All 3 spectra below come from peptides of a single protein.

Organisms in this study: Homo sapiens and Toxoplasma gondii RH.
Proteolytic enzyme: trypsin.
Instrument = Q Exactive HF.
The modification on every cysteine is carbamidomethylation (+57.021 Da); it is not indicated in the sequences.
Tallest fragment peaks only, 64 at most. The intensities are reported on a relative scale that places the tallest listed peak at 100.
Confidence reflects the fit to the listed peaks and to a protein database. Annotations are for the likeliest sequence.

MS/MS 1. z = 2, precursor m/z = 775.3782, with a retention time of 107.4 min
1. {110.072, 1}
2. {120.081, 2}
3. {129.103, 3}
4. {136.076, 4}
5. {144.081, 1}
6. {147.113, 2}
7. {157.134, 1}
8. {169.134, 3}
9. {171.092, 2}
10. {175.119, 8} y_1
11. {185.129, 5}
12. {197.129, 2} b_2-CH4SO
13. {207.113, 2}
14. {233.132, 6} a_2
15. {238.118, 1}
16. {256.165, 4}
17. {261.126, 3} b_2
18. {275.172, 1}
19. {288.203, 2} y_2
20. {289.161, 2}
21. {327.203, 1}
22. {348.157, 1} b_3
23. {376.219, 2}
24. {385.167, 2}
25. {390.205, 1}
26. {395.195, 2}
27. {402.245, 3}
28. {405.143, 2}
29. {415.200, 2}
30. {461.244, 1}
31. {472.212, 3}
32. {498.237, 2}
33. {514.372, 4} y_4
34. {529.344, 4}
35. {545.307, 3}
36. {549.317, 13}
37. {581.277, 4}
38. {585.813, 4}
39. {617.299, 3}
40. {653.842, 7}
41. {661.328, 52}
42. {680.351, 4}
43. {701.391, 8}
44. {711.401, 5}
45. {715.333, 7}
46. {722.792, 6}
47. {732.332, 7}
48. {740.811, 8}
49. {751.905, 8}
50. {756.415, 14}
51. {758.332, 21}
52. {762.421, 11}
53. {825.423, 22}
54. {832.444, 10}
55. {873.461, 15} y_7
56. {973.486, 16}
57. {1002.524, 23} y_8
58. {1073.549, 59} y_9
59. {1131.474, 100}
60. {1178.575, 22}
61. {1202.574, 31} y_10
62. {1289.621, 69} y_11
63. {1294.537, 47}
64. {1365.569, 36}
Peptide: M(+15.99)LSEAEEDDILLR, probability 0.99

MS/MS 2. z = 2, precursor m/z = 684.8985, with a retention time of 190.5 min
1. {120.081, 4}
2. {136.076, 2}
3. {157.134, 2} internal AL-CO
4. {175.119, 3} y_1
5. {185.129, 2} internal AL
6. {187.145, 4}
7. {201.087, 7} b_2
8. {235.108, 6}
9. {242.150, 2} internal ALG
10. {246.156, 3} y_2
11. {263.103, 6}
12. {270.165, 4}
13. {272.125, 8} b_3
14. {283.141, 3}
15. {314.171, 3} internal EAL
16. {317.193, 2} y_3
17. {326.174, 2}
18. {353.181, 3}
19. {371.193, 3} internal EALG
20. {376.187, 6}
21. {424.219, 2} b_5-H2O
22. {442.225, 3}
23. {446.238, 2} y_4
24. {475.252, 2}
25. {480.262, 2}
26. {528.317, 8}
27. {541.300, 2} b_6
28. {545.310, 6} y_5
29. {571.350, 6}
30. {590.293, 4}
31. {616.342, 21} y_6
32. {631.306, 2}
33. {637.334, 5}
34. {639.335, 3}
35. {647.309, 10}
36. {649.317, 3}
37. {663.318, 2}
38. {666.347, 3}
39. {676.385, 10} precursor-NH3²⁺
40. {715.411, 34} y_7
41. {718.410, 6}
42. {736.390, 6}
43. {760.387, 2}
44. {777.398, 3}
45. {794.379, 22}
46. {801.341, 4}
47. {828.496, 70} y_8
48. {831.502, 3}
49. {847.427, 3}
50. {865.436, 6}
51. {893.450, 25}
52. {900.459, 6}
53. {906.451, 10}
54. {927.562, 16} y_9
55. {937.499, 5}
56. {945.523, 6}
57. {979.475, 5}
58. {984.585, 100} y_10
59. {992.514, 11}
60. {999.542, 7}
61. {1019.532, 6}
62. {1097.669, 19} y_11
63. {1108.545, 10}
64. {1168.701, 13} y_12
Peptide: AEALGVLVAVEAAR, probability 0.99

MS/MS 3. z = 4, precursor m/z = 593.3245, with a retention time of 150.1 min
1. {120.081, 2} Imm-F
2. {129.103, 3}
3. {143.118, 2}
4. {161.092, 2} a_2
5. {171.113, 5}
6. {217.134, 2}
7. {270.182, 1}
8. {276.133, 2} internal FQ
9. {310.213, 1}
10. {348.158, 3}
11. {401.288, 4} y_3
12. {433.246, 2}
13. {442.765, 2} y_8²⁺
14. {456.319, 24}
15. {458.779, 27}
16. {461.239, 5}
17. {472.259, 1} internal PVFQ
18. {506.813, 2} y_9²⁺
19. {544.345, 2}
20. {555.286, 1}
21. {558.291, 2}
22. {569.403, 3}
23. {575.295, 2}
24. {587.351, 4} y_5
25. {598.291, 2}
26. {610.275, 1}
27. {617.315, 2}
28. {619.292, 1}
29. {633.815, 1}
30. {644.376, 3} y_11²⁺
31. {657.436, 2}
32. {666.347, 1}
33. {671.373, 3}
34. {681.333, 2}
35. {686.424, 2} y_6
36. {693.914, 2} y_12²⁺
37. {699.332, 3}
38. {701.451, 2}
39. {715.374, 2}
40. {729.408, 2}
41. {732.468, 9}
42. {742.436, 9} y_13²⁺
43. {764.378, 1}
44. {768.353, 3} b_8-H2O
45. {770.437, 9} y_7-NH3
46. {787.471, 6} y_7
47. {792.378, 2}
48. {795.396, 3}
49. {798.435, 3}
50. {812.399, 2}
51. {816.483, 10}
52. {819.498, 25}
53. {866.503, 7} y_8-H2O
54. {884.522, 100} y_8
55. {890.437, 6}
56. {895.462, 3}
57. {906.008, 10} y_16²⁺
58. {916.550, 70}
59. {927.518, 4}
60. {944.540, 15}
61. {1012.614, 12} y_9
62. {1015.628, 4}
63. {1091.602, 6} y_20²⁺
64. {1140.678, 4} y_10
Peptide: TSAGDKPETPVFQKPTVADLLR, probability 0.99
Looks chimeric with: AVVPSYIPLVK (2+, m/z 593.37): b_2 171.113, b_3 270.182, y_4 456.319, y_5 569.403, y_6 732.468, y_7 819.498, y_8 916.550, y_9 1015.628

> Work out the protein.
Chromatin remodelling complex protein SNF2L,putative (BN1205_021220, B9Q487, Toxoplasma gondii).